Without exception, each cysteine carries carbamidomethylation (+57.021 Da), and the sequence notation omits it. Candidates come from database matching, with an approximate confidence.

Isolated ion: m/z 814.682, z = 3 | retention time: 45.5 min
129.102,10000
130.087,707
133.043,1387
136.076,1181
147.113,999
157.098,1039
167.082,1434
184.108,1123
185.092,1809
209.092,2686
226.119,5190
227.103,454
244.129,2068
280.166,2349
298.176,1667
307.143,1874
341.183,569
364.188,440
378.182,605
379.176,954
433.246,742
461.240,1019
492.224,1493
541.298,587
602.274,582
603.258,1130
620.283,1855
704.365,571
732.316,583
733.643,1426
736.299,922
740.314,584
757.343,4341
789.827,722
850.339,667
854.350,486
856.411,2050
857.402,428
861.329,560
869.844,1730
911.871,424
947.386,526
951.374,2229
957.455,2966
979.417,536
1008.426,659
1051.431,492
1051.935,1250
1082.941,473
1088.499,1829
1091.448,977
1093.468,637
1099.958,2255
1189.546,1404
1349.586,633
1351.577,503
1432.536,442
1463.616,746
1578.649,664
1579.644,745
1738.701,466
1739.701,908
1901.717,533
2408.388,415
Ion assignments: y1 (147.113) | y2 (307.143) | y3 (378.182) | y4 (492.224) | y5 (620.283) | y6 (757.343) | y6++ (379.176) | y7 (856.411) | y8 (957.455) | y9 (1088.499) | y10 (1189.546) | y11 (1349.586) | y12 (1463.616) | y12++ (732.316) | y13 (1578.649) | y13++ (789.827) | y14++ (869.844) | y15++ (951.374) | y17++ (1051.431) | y18++ (1099.958) | y18+++ (733.643) | b2 (244.129) | b3 (341.183) | b5 (541.298) | b6 (704.365) | b8 (979.417) | b9 (1093.468) | y1-H2O (129.102) | y1-NH3 (130.087) | y5-NH3 (603.258) | y6-NH3 (740.314) | y14-NH3++ (861.329) | y18-NH3++ (1091.448) | b2-H2O (226.119) | b2-NH3 (227.103) | int. PS-CO (157.098) | int. PS-H2O (167.082) | int. PS (185.092) | int. PSL-H2O (280.166) | int. PSL (298.176) | int. SLY (364.188) | int. PSLY (461.240) | int. PSLYCD (736.299) | imm(C(cam)) (133.043) | imm(Y) (136.076) | y13 isotope (1579.644)
Candidate sequences:
  DKPSLYCDNCTMTVHQNACK: near certain, 99%
Mods: only the fixed ones; Formula: C98H156N30O35S4; Calculated monoisotopic mass: 2441.0232 Da; Intensity explained: 84%; Bond coverage: 17 of 19; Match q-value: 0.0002; From protein: Rho guanine nucleotide exchange factor 28 (LOC113495890, A0A7E5VQY6); Protein positions: 360-379; Taxon: Trichoplusia ni; Neutral mass: 2441.024 Da

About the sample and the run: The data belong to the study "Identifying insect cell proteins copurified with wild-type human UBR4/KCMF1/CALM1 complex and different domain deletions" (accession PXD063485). This sample is of Trichoplusia ni origin. Experimental condition: strain: High Five cells; material: purified recombinant human UBR4/KCMF1/CALM1 complex with copurified insect proteins; extract: HisTrap affinity and size-exclusion purification. The peptides result from digestion with Asp-N. How were the spectra acquired? On Orbitrap Exploris 480, using HCD.